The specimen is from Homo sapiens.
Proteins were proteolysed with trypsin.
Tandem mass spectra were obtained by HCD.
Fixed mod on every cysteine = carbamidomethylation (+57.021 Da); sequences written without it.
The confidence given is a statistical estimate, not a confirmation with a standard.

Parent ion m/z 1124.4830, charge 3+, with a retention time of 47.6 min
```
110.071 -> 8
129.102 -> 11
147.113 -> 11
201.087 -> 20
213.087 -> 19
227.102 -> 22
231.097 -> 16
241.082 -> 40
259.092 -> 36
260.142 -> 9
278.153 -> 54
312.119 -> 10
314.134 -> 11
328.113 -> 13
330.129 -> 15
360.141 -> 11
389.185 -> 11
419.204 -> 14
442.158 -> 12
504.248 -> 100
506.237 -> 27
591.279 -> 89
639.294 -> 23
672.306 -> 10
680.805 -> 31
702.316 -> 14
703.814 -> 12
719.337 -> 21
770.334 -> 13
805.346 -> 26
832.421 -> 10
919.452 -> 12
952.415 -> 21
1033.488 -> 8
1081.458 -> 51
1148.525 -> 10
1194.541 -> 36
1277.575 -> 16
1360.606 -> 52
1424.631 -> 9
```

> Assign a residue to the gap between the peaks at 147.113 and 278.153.
The spacing of 131.040 matches methionine (M), whose residue mass is 131.040.

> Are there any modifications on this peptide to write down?
Yes, modified as follows: cyclisation to pyroglutamate on the N-terminus.

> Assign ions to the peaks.
y1+ +K = 147.113; y2+ +M = 278.153; y4+ +PE = 504.248; y5+ +S = 591.279; y6+ +Q = 719.337; y7+ +L = 832.421; y8+ +S = 919.452; y9+ +N = 1033.488; y10+ +D = 1148.525; y12+ +PD = 1360.606; y12++ = 680.805; b4+ = 419.204; b5+ +S = 506.237; b8+ +PSD = 805.346; b9+ +F = 952.415; b10+ +E = 1081.458; b11+ +L = 1194.541; b13+ +TE = 1424.631; y1-H2O+ = 129.102; y2-H2O+ = 260.142; y3-H2O+ = 389.185; y6-NH3+ = 702.316; b7-H2O+ = 672.306; b12-H2O+ = 1277.575; b12-H2O++ = 639.294; b13-H2O++ = 703.814; internal-EA = 201.087; internal-PD = 213.087; internal-EP = 227.102; internal-TE = 231.097; internal-EE-H2O = 241.082; internal-EE = 259.092; internal-EEA-H2O = 312.119; internal-SPE = 314.134; internal-PDD = 328.113; internal-EEA = 330.129; internal-TEE = 360.141; internal-PDDN = 442.158; imm. H = 110.071

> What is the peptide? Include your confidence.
{"[-17.0265]-QGIHSPSDFELTEEEAEEPDDNSLQSPEMK": "high"}

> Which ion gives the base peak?
m/z: 504.248 | Ion: y4+ | Description: the last 4 residues (PEMK), charge 1+